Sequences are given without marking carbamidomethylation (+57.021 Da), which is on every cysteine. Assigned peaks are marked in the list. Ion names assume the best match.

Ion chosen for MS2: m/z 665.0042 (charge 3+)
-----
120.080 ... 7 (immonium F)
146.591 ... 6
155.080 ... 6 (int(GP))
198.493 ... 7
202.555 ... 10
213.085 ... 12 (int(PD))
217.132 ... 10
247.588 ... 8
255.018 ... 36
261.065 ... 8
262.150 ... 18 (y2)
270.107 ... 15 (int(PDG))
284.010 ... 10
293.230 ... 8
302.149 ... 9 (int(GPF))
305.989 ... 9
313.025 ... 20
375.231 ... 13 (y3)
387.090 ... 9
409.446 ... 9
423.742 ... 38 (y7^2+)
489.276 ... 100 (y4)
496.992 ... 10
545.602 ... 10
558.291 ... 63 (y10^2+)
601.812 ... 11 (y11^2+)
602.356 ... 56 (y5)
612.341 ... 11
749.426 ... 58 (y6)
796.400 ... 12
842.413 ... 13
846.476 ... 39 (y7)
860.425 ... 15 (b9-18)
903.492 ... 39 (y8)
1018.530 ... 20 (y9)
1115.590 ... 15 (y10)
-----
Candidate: LGTASM[+15.9949]LTSPDGPFINLSR (prob. 99%)
Theoretical neutral mass: 1991.9986 Da; Source protein: Tetratricopeptide repeat protein 8 (TTC8, Q8TAM2); Taxon: Homo sapiens; Stretches of unproven order: L1-T8, S18-R19

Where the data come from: Origin (species): Homo sapiens. Digestion enzyme: trypsin. Dissociation method: HCD.